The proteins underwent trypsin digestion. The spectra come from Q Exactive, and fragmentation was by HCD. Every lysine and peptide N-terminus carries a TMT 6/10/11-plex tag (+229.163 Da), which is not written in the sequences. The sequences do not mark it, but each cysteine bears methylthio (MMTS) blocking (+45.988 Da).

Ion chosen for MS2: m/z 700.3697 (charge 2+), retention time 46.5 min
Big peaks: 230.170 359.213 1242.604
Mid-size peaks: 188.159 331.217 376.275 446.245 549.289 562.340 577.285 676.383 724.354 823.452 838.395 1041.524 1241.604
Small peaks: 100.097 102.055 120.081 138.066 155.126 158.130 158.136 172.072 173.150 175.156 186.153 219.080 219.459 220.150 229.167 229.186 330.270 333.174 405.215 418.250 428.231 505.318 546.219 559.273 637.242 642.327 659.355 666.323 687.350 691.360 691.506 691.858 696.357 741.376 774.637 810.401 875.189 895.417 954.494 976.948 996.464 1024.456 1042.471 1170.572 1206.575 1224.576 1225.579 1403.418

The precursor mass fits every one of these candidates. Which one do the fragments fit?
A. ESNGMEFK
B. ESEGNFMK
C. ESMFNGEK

Choose C, ESMFNGEK. Totals of matched b and y ions: 6 for A, 6 for B and 14 for C.

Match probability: 99%
Peak assignments: y1 (376.275), y2 (505.318), y3 (562.340), y4 (676.383), y5 (823.452), y6 (954.494), y7 (1041.524), b1 (359.213), b2 (446.245), b3 (577.285), b4 (724.354), b5 (838.395), b6 (895.417), b7 (1024.456), y4-NH3 (659.355), b2-H2O (428.231), b3-H2O (559.273), a1 (331.217), a2 (418.250), a3 (549.289), a4 (696.357), a5 (810.401), a7 (996.464), p-H2O++ (691.360), p-NH3++ (691.858), int NG (172.072), int SM (219.080), imm E (102.055), imm F (120.081), tag ion (230.170)